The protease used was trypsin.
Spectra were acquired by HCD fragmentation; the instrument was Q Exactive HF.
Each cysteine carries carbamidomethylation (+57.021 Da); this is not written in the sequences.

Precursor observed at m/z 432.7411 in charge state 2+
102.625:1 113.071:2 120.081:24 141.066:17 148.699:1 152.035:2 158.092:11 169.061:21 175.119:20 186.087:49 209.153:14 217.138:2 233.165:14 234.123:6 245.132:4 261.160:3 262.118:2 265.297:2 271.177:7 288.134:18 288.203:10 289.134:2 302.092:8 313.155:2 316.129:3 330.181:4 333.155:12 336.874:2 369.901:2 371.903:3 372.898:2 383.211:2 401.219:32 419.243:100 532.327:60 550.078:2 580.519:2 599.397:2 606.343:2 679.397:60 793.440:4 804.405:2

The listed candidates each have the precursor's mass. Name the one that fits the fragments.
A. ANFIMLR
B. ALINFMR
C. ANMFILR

Selected: A, ANFIMLR. How many b and y ions match? 8 for A, 2 for B and 5 for C.

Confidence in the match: very strong, 99%
Assignments:
ion	m/z
imm. F	120.081
a2+	158.092
b2-NH3+	169.061
y1+	175.119
b2+	186.087
internal IM-CO	217.138
internal FI-CO	233.165
internal NF-CO	234.123
internal IM	245.132
internal FI	261.160
internal NF	262.118
y2-NH3+	271.177
y2+	288.203
b3-NH3+	316.129
b3+	333.155
y3+	419.243
y4+	532.327
y5+	679.397
y6+	793.440